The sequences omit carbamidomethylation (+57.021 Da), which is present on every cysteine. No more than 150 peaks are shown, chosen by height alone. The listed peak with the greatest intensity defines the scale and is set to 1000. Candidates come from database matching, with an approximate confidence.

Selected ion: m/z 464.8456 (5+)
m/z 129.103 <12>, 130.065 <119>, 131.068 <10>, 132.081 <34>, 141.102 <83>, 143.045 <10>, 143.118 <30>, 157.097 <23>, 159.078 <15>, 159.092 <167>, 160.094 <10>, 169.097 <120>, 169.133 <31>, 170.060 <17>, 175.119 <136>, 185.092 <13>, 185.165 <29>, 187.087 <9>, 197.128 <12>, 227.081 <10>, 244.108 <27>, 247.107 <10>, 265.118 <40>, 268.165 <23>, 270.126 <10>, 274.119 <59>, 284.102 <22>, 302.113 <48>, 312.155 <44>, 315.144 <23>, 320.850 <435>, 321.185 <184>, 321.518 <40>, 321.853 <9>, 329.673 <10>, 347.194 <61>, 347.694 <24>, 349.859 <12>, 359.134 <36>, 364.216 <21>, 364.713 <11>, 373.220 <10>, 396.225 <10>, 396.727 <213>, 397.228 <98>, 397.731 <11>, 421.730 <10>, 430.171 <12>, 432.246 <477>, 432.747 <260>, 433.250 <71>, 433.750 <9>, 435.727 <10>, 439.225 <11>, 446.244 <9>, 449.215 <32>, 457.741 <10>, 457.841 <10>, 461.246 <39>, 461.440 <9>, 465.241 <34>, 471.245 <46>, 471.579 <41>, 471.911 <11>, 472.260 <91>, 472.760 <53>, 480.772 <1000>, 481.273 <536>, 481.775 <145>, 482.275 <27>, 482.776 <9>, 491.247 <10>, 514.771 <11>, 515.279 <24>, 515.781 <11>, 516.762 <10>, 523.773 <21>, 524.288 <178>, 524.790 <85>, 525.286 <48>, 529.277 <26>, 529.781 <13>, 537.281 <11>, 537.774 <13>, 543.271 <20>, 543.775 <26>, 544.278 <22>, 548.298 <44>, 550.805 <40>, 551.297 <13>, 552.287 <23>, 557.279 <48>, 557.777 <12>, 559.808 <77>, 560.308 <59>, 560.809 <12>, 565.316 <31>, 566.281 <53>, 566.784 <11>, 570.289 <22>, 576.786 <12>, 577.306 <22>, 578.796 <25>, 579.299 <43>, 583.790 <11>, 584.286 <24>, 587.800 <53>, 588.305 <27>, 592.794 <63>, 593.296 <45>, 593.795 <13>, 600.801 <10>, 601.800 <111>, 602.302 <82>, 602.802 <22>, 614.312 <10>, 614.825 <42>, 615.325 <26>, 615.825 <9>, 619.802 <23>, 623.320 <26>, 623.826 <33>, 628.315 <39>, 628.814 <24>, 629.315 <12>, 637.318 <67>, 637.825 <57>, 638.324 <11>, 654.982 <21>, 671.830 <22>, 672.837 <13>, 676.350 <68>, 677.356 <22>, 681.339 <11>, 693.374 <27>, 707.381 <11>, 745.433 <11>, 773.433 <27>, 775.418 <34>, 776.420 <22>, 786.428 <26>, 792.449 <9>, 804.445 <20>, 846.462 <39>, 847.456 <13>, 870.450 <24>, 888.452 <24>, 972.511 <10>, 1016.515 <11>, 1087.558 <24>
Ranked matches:
1) EYRKPVDWGAASPAVQSFRR (prob. 99%)
Elemental formula: C104H158N32O29
Intensity explained: 84%
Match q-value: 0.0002
Protein match: Gamma-crystallin S (CRYGS, P06504)
Protein positions: 156-175
Neutral mass: 2319.192 Da
Order not shown by the fragments: E1-R3, P5-V6, S17-R19
Ion assignments: 141.102 [int. PA-CO], 157.097 [int. SP-CO], 159.078 [int. AS], 159.092 [W immonium], 160.094 [W immonium+i], 169.097 [int. PA], 169.133 [int. PV-CO], 175.119 [y1], 185.092 [int. SP], 197.128 [int. PV], 244.108 [int. WG], 265.118 [a2], 268.165 [int. PAV], 274.119 [int. DW-CO], 302.113 [int. DW], 312.155 [int. PVD], 315.144 [int. WGA], 320.850 [y8^3], 321.185 [y8^3+i], 321.518 [y8^3+2i], 321.853 [y8^3+3i], 347.194 [y5^2], 347.694 [y5^2+i], 349.859 [y9^3], 359.134 [int. DWG], 396.225 [int. PAVQ], 396.727 [y6^2], 397.228 [y6^2+i], 397.731 [y6^2+2i], 430.171 [int. DWGA], 432.246 [y7^2], 432.747 [y7^2+i], 433.250 [y7^2+2i], 433.750 [y7^2+3i], 435.727 [b7-H2O^2], 449.215 [b3], 461.246 [prec-H2O^5], 461.440 [prec-NH3^5], 472.260 [y8-NH3^2], 472.760 [y8-NH3^2+i], 480.772 [y8^2], 481.273 [y8^2+i], 481.775 [y8^2+2i], 482.275 [y8^2+3i], 515.279 [y9-H2O^2], 515.781 [y9-H2O^2+i], 524.288 [y9^2], 524.790 [y9^2+i], 537.774 [b8^2], 543.271 [b15^3], 548.298 [y4-NH3], 550.805 [y10-H2O^2], 551.297 [y10-NH3^2], 557.279 [b9-H2O^2], 557.777 [b9-H2O^2+i], 559.808 [y10^2], 560.308 [y10^2+i], 560.809 [y10^2+2i], 565.316 [y4], 566.281 [b9^2], 566.784 [b9^2+i], 577.306 [b4], 592.794 [b10-H2O^2], 593.296 [b10-H2O^2+i], 593.795 [b10-H2O^2+2i], 601.800 [b10^2], 602.302 [b10^2+i], 602.802 [b10^2+2i], 614.825 [y12-H2O^2], 615.325 [y12-H2O^2+i], 615.825 [y12-H2O^2+2i], 623.826 [y12^2], 628.315 [b11-H2O^2], 628.814 [b11-H2O^2+i], 629.315 [b11-H2O^2+2i], 637.318 [b11^2], 637.825 [b11^2+i], 638.324 [b11^2+2i], 671.830 [b12-H2O^2], 676.350 [y5-NH3], 677.356 [y5-NH3+i], 693.374 [y5], 745.433 [a6], 773.433 [b6], 775.418 [y6-NH3], 776.420 [y6-NH3+i], 792.449 [y6], 846.462 [y7-NH3], 870.450 [b7-H2O], 888.452 [b7], 1087.558 [y19-NH3^2]

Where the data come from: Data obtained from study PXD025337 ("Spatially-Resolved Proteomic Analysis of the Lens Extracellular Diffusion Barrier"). Taxonomy: Bos taurus. Recorded for this sample: material: lens cortex (laser capture microdissected). Protease used: trypsin. Data were collected with HCD fragmentation on Q Exactive Plus.